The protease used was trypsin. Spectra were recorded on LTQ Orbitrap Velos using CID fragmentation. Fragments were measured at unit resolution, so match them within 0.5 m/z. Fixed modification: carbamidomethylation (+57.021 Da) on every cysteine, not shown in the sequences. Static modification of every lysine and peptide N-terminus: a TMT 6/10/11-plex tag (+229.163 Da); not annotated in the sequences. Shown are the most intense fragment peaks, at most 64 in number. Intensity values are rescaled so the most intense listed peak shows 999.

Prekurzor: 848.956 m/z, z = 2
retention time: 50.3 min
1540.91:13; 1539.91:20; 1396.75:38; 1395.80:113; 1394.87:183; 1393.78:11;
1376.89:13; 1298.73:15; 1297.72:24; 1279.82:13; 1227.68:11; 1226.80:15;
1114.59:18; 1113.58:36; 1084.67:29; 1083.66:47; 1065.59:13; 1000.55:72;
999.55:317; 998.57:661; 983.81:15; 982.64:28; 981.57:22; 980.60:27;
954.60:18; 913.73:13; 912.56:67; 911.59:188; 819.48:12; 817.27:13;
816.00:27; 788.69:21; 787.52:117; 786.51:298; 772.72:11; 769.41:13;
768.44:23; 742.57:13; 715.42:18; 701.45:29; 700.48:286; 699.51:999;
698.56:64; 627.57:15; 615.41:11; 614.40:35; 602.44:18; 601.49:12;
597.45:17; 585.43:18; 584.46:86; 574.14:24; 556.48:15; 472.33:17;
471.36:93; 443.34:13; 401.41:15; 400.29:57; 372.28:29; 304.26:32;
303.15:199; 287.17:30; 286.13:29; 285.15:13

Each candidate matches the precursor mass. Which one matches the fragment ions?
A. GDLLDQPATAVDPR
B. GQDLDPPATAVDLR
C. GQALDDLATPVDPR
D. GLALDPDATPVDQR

Result: D, GLALDPDATPVDQR.

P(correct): 0.99
Fragment annotation: 286.13: y2-NH3, 287.17: b1, 303.15: y2, 372.28: a2, 471.36: b3, 472.33: b3 iso1, 584.46: b4, 585.43: b4 iso1, 614.40: y5, 615.41: y5 iso1, 698.56: y6-NH3, 699.51: b5, 700.48: b5 iso1, 715.42: y6, 768.44: y7-H2O, 786.51: y7, 787.52: y7 iso1, 911.59: b7, 912.56: b7 iso1, 980.60: y9-H2O, 982.64: b8, 983.81: b8 iso1, 998.57: y9, 999.55: y9 iso1, 1083.66: b9, 1084.67: b9 iso1, 1113.58: y10, 1114.59: y10 iso1, 1297.72: y12, 1298.73: y12 iso1, 1394.87: b12, 1395.80: b12 iso1